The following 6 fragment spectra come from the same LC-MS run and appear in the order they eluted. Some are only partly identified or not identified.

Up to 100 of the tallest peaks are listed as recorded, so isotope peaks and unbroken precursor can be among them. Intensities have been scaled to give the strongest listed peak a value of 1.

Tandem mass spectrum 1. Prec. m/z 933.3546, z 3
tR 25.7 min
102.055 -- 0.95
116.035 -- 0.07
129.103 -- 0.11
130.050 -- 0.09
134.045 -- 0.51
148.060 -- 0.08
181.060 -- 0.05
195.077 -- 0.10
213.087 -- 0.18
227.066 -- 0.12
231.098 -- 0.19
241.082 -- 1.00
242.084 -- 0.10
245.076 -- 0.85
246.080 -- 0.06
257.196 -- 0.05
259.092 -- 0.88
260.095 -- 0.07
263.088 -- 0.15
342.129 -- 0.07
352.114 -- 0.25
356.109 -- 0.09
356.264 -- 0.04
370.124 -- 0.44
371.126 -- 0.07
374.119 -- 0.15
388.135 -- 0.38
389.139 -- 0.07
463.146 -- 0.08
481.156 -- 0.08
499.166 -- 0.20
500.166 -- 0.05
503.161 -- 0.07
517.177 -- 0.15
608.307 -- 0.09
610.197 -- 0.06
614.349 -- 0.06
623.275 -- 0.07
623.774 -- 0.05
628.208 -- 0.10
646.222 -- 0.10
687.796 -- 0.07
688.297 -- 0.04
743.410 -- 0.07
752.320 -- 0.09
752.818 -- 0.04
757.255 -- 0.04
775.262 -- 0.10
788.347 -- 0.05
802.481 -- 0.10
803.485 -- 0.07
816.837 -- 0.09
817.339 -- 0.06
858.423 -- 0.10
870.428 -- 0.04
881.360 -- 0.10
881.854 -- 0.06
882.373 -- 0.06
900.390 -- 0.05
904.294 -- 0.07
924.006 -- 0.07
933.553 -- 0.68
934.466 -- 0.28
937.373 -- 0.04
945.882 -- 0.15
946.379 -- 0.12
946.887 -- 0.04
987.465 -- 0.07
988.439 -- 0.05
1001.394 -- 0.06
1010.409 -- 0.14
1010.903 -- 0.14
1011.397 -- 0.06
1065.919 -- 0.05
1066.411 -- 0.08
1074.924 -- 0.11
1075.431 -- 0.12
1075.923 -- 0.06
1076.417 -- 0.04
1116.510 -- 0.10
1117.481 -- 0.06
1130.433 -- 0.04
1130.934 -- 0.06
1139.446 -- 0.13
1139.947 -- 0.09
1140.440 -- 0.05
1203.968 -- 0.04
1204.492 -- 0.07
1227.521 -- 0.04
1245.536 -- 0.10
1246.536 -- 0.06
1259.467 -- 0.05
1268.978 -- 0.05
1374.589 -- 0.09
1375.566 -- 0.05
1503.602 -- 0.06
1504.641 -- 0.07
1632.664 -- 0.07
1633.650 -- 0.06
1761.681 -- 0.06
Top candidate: EEEEEEEYDEEEEEEDDDRPPK
Estimated confidence: 65%
Also possible: -
Measured neutral mass: 2797.042 Da
Fragment matches:
a1 102.06
y1-H2O 129.10
a2 231.10
b2-H2O 241.08
b2-H2O isotope 242.08
b2 259.09
b2 isotope 260.10
internal DEE-H2O 356.11
b3-H2O 370.12
b3-H2O isotope 371.13
internal DEE 374.12
b3 388.14
b3 isotope 389.14
b4-H2O 499.17
b4-H2O isotope 500.17
internal DEEE 503.16
b4 517.18
b5-H2O 628.21
b5 646.22
b6-H2O 757.26
b6 775.26

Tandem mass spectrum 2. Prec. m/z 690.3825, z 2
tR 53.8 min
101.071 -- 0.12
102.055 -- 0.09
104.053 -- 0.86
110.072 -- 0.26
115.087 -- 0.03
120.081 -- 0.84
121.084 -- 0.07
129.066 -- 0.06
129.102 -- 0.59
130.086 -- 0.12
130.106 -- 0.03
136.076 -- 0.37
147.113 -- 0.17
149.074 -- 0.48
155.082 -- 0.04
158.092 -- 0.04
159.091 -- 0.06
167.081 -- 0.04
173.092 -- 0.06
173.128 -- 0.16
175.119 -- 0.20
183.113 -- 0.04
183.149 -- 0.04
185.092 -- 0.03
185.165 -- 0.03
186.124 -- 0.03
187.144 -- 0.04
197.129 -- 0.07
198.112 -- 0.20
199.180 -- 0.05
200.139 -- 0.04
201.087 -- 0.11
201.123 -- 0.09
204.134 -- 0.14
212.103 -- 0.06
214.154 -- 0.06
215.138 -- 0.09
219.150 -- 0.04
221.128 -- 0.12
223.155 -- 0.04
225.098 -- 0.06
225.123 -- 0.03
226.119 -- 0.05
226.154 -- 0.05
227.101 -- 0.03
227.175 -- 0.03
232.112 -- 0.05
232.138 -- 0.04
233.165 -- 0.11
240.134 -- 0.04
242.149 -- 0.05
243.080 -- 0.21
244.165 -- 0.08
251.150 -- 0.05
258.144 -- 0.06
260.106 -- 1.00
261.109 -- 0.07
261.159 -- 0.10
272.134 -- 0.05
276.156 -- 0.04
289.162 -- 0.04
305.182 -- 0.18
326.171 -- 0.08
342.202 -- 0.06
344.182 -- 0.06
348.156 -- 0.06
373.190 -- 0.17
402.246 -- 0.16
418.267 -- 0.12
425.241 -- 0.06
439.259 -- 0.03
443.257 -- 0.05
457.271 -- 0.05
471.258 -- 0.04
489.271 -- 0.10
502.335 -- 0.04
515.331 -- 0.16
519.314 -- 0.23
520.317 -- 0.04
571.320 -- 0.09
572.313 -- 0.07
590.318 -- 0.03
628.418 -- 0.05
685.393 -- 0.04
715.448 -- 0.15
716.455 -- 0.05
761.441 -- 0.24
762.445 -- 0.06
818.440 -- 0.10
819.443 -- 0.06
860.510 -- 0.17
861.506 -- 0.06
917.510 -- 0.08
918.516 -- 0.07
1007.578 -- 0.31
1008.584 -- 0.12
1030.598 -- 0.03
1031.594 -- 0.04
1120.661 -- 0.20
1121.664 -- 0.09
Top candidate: MQIFVK(glut)TLTGK
Estimated confidence: 90%
Also possible: -
Backbone bonds with an ion: 9 of 10
Measured neutral mass: 1378.750 Da
Fragment matches:
Q immonium 101.07
M immonium 104.05
F immonium 120.08
F immonium isotope 121.08
y1-H2O 129.10
y1-NH3 130.09
y1-H2O isotope 130.11
y1 147.11
y2-H2O 186.12
internal TL-CO 187.14
internal TL-H2O 197.13
y2 204.13
internal QI-CO 214.15
internal TL 215.14
a2 232.11
internal IF-CO 233.17
internal QI 242.15
b2-NH3 243.08
b2 260.11
b2 isotope 261.11
internal IF 261.16
y3 305.18
internal K(glut)T-H2O 326.17
internal VK(glut) 342.20
internal K(glut)T 344.18
b3 373.19
y4 418.27
internal FVK(glut) 489.27
y5 519.31
y5 isotope 520.32
internal FVK(glut)T 590.32
y6 761.44
y6 isotope 762.45
y7 860.51
y7 isotope 861.51
y8 1007.58
y8 isotope 1008.58
y9 1120.66
y9 isotope 1121.66

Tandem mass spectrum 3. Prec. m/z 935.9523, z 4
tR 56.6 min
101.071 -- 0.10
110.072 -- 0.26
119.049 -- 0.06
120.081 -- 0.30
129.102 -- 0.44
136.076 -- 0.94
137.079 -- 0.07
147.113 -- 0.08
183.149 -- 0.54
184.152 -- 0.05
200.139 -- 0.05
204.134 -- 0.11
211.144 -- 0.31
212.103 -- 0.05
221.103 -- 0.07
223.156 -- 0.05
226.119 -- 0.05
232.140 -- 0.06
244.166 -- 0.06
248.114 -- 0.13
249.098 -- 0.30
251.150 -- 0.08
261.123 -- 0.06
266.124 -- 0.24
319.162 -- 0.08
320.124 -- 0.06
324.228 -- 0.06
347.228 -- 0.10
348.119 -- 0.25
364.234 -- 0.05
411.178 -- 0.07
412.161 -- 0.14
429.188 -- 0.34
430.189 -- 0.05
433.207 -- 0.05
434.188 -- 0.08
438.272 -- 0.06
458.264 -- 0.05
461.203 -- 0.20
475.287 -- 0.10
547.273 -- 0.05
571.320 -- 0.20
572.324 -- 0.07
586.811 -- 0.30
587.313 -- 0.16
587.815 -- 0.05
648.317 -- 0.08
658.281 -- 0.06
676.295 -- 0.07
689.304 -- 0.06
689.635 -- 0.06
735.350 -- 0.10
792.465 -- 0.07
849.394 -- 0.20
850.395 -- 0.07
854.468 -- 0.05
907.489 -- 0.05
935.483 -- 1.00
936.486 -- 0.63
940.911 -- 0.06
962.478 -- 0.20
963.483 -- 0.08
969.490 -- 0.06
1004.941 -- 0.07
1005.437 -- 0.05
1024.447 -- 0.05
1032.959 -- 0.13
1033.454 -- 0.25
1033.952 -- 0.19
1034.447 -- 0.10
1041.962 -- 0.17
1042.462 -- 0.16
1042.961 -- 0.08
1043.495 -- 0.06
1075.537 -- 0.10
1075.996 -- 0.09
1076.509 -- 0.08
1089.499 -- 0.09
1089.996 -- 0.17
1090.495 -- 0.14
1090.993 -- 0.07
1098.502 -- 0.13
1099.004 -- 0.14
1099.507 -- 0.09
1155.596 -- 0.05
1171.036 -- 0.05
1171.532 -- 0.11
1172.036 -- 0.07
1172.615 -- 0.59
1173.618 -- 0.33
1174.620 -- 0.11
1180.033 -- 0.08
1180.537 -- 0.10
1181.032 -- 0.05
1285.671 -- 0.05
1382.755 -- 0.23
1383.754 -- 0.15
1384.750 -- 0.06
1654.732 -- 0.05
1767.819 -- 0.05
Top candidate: QHYPEAYASPSHTK(glut)GEQGLYPLPLLNSTLDDGK
Estimated confidence: 55%
Also possible: -
Measured neutral mass: 3739.780 Da
Fragment matches:
a1 101.07
H immonium 110.07
y1-H2O 129.10
Y immonium 136.08
Y immonium isotope 137.08
y1 147.11
internal PL-CO 183.15
internal PL-CO isotope 184.15
y2 204.13
internal PL 211.14
b2-H2O 248.11
b2-NH3 249.10
internal YP 261.12
b2 266.12
y3 319.16
internal LPL 324.23
b3-H2O 411.18
b3-NH3 412.16
b3 429.19
b3 isotope 430.19
y4 434.19
internal PLLN 438.27
internal YPEA 461.20
y5 547.27
y11^2 586.81
y11^2 isotope 587.31
y11^2 2nd isotope 587.82
y6 648.32
y7 735.35
y8 849.39
y8 isotope 850.40
b16-NH3^2 940.91
y9 962.48
y9 isotope 963.48
b17-NH3^2 1004.94
b17-NH3^2 isotope 1005.44
b18-H2O^2 1032.96
b18-NH3^2 1033.45
b18-NH3^2 isotope 1033.95
b18-NH3^2 2nd isotope 1034.45
b18^2 1041.96
b18^2 isotope 1042.46
b18^2 2nd isotope 1042.96
b19-H2O^2 1089.50
b19-NH3^2 1090.00
b19-NH3^2 isotope 1090.50
b19-NH3^2 2nd isotope 1090.99
b19^2 1098.50
b19^2 isotope 1099.00
b19^2 2nd isotope 1099.51
y11-NH3 1155.60
b20-H2O^2 1171.04
b20-H2O^2 isotope 1171.53
b20-H2O^2 2nd isotope 1172.04
y11 1172.62
y11 isotope 1173.62
y11 2nd isotope 1174.62
b20^2 1180.03
b20^2 isotope 1180.54
b20^2 2nd isotope 1181.03
y13 1382.76
y13 isotope 1383.75
y13 2nd isotope 1384.75

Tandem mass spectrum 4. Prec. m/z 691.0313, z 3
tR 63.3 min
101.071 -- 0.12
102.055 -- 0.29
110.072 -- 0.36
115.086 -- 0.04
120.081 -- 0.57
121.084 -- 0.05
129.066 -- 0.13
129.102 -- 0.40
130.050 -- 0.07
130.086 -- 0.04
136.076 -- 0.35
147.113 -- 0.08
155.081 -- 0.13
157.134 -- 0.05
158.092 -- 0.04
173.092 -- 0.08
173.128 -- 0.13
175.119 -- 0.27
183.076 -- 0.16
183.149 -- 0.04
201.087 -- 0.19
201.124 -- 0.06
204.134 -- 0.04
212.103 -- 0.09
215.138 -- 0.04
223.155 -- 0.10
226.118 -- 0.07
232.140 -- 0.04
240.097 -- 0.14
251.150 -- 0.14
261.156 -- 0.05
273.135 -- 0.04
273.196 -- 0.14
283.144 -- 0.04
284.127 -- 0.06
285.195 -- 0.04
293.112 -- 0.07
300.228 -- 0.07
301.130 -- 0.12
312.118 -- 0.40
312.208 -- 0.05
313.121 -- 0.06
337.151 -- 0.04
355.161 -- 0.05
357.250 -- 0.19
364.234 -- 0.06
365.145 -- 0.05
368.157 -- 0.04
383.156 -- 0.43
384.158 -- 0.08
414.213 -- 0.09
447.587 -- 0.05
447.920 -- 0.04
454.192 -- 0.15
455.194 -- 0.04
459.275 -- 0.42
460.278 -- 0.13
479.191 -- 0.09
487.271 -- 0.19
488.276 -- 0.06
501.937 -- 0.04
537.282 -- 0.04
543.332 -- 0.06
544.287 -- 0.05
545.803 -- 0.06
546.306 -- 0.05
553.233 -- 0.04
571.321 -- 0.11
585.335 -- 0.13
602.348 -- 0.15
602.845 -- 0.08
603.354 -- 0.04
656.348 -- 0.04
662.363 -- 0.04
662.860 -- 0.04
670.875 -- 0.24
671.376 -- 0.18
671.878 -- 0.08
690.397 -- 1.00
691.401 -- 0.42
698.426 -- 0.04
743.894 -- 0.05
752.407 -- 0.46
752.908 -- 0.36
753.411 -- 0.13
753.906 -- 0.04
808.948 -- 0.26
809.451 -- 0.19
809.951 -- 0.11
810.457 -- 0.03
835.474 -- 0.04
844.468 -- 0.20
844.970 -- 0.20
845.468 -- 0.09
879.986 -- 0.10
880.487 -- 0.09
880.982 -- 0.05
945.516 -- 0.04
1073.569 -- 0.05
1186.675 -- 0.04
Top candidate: none found
Measured neutral mass: 2070.072 Da

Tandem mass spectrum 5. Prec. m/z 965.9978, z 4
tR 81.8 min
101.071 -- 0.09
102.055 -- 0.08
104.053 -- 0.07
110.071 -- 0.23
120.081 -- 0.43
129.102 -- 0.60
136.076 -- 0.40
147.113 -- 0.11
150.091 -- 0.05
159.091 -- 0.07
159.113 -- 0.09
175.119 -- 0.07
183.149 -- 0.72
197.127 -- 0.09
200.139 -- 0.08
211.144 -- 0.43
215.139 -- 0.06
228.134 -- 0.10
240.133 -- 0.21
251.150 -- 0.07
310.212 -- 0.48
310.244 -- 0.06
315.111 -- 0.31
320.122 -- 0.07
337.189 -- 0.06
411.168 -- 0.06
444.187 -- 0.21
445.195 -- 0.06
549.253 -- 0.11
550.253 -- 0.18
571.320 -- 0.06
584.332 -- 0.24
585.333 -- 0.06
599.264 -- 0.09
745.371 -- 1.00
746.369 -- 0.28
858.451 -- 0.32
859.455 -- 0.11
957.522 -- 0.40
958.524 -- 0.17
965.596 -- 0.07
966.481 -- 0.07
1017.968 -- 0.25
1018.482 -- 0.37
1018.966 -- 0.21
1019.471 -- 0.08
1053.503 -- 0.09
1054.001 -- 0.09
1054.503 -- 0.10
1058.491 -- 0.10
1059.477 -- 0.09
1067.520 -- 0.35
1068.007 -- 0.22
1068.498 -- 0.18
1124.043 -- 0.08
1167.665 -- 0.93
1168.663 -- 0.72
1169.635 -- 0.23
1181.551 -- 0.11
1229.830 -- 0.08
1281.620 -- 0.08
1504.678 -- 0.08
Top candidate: EKEYLQVMHFDTLLDDGVINMSIPIVLPVSAEDK picked at isotope +2
Estimated confidence: 80%
Also possible: -
Measured neutral mass: 3859.962 Da (M+2 peak)
Fragment matches:
Q immonium 101.07
a1 102.06
M immonium 104.05
H immonium 110.07
F immonium 120.08
y1-H2O 129.10
Y immonium 136.08
y1 147.11
internal IP-CO 183.15
internal PV 197.13
internal QV-CO 200.14
internal IP 211.14
internal TL 215.14
internal QV 228.13
b2-H2O 240.13
internal PIV 310.21
y5 549.25
b4 550.25
y11^2 584.33
internal PVSAED 599.26
y7 745.37
y7 isotope 746.37
y8 858.45
y8 isotope 859.46
y9 957.52
y9 isotope 958.52
b17^2 1017.97
b18-H2O^2 1058.49
b18^2 1067.52
b19^2 1124.04
y11 1167.67
y11 isotope 1168.66
y22^2 1169.64
b22-NH3^2 1281.62
b12-NH3 1504.68

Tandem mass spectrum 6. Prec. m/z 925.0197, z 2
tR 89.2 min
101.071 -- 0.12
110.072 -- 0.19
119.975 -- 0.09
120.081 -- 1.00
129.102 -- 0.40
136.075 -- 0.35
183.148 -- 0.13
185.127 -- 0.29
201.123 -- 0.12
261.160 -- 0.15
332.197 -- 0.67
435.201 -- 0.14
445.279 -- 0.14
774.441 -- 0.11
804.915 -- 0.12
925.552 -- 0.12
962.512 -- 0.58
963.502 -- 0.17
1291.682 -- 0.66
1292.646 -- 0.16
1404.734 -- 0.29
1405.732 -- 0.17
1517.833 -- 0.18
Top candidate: ALFLLSK(glut)GMLLLMER
Estimated confidence: 90%
Also possible: -
Backbone bonds with an ion: 7 of 14
Measured neutral mass: 1848.025 Da
Fragment matches:
F immonium 120.08
b2 185.13
internal LS 201.12
internal LF 261.16
b3 332.20
y3 435.20
b4 445.28
y6 774.44
y8 962.51
y10 1291.68
y11 1404.73
y11 isotope 1405.73
y12 1517.83

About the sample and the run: In terms of species, the sample is from Homo sapiens. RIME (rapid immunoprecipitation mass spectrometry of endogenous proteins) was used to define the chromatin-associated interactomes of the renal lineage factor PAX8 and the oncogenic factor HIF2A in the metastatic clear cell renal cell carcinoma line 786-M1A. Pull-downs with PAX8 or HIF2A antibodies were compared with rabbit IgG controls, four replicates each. The sample: material: cells; health: clear cell renal cell carcinoma; treatment: anti-PAX8 pull-down. Cleavage enzyme: trypsin. These are HCD spectra acquired on Q Exactive.